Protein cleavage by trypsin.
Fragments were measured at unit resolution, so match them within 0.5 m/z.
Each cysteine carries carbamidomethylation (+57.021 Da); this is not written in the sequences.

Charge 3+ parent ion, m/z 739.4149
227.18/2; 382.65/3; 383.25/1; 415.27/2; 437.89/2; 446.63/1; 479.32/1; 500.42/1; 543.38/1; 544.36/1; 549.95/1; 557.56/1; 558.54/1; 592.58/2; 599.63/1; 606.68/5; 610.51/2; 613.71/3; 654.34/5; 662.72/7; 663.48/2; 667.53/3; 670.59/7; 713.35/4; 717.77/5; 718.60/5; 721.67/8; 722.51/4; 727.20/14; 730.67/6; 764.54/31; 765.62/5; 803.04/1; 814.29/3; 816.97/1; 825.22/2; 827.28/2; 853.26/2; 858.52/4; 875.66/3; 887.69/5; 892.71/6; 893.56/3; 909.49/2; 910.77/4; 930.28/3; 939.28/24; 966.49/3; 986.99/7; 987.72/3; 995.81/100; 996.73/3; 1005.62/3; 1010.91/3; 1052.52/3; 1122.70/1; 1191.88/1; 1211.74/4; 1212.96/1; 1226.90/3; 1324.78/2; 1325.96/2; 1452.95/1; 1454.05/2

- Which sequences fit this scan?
  * IILGNTYHLWLQPGNDIIK[Label:13C(6)15N(2)]	99%

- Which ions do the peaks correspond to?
  y17++ 995.81
y7 764.54
y16++ 939.28
b12++ 727.20
y12++ 721.67
y8 892.71
y7 M+1 765.62
y15++ 910.77
b10 1211.74
y8 M+1 893.56
y9 1005.62
y6 667.53
b11 1324.78
b11 M+1 1325.96

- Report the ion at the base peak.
  Ion y17++ is the peak at m/z 995.81: the last 17 residues (LGNTYHLWLQPGNDIIK), charge 2+.

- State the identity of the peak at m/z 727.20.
  Peak m/z 727.20 -> b12++: the first 12 residues (IILGNTYHLWLQ), charge 2+.

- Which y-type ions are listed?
  y6, y7, y8, y9, y12, y15, y16 and y17.

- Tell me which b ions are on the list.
  b10, b11 and b12.